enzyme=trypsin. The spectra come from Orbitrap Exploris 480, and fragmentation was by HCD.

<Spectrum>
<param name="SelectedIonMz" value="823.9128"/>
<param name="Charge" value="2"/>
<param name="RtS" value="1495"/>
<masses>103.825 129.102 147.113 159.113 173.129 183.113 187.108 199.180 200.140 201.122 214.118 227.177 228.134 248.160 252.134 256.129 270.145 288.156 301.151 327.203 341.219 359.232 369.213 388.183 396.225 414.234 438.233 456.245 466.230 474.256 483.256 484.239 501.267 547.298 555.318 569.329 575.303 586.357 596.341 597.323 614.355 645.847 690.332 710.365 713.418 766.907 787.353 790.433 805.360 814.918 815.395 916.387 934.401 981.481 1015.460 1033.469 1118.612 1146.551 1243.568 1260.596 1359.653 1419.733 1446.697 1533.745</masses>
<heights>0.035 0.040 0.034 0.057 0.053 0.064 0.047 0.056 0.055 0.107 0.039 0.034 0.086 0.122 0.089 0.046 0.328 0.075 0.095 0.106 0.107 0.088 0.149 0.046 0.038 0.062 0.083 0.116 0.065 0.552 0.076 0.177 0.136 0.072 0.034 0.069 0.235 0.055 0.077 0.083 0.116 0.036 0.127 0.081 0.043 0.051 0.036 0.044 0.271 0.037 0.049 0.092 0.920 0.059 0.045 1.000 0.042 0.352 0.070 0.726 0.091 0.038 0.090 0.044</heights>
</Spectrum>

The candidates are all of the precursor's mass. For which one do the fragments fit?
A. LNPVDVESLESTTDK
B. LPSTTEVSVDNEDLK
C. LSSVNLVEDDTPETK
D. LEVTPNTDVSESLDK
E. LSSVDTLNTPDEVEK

Result: C, LSSVNLVEDDTPETK. Matches (b and y ions) = 3 for A, 2 for B, 18 for C, 2 for D and 8 for E.

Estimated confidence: 0.99
Identified fragments:
y9: 1033.47
y8: 934.40
y11: 1260.60
y4: 474.26
y10: 1146.55
b3-H2O: 270.15
y7: 805.36
y5: 575.30
b5-NH3: 484.24
b4-H2O: 369.21
b5: 501.27
y6: 690.33
y2: 248.16
b6: 614.36
y4-H2O: 456.25
b2: 201.12
internal-VNL: 327.20
internal-SVN: 301.15
y8-H2O: 916.39
y12: 1359.65
y13: 1446.70
internal-NL: 228.13
b6-NH3: 597.32
b6-H2O: 596.34
b5-H2O: 483.26
b3: 288.16
y11-NH3: 1243.57
b2-H2O: 183.11
internal-SVNL: 414.23
internal-SV-CO: 159.11
a6: 586.36
internal-NL-CO: 200.14
a2: 173.13
prec-NH3^2: 815.40
internal-SV: 187.11
internal-SSVN: 388.18
y9-H2O: 1015.46
y14: 1533.75
b7: 713.42
y1-H2O: 129.10
internal-VN: 214.12
y7-H2O: 787.35
y1: 147.11